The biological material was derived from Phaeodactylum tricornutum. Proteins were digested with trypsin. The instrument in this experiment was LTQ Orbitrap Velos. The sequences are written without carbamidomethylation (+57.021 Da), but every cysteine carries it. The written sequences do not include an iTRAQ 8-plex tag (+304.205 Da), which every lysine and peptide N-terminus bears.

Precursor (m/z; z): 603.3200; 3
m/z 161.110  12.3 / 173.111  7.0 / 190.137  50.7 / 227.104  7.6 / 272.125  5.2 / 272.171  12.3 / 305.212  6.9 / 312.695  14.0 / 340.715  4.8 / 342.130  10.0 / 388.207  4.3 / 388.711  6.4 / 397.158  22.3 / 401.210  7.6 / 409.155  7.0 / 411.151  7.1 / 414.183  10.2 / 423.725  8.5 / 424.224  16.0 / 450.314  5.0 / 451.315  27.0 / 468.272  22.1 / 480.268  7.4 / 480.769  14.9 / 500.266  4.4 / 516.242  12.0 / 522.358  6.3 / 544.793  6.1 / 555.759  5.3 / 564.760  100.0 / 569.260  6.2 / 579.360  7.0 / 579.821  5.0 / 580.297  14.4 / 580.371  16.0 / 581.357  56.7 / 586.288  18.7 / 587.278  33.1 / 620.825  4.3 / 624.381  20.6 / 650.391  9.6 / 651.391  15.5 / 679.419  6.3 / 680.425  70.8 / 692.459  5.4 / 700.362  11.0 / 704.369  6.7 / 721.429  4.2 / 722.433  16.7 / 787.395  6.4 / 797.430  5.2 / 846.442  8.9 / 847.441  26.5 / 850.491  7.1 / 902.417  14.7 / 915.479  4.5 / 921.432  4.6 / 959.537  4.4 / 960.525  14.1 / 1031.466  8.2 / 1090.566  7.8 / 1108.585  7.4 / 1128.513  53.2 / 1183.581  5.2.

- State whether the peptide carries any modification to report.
  No reportable modification.

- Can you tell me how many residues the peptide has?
  It has 13 residues.

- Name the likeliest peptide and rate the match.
  1) YIVPEDSLADEPR [99%]

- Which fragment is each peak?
  int(PE) = 227.10, y2+ = 272.17, intact tag = 305.21, int(PED) = 342.13, y3+ = 401.21, b1+ = 468.27, y4+ = 516.24, y10-H2O++ = 555.76, y10++ = 564.76, y5-H2O+ = 569.26, b2+ = 581.36, y5+ = 587.28, b3+ = 680.43, y6+ = 700.36, y7+ = 787.40, y8+ = 902.42, y9+ = 1031.47, b7-H2O+ = 1090.57, b7+ = 1108.59, y10+ = 1128.51

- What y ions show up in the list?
  y2, y3, y4, y5, y6, y7, y8, y9 and y10.

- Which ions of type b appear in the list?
  b1, b2, b3 and b7.

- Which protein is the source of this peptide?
  protein xylosyltransferase (PTTT1_LOCUS7355, A0A8J9SZM0), residues 372 to 384.

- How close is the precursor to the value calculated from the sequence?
  theoretical_mz=603.3175; error=+4.2 ppm.